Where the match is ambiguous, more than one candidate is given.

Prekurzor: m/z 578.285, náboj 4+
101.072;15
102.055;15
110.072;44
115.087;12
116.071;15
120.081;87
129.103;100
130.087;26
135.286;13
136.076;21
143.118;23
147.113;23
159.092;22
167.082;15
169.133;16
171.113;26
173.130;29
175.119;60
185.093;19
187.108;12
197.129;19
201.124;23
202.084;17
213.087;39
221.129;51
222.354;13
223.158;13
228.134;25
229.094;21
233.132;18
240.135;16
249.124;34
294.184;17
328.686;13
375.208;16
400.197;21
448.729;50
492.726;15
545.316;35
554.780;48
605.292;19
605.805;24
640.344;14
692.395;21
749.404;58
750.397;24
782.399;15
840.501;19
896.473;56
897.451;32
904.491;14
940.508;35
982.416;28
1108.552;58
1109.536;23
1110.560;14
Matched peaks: 120.081 = F immonium | 175.119 = y1 | 749.404 = y7 | 1108.552 = y10 | 896.473 = y8 | 554.780 = y10 2+ | 545.316 = y5 | 171.113 = b2 | 228.134 = b3 | 143.118 = a2 | 375.208 = y7 2+ | 101.072 = Q immonium
Suggested sequence: IGGDAATTVNNSTPDFGFGGQKR
Assignment confidence: good, 90%
Mods: none
Molecular formula: C98H152N30O35
Bonds covered: 7 of 22
Organism: Homo sapiens
Measured neutral mass: 2309.111 Da
Residues whose order the peaks leave open: I1-G2, D4-T13, P14-D15, G17-F18, G19-K22

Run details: The study covers Escherichia coli and Homo sapiens. Conditions of this sample: strain: HEK-293; material: cells; method: Q Exactive, data-dependent HCD, unlabeled. The proteins underwent trypsin digestion. Fragmentation was done with HCD.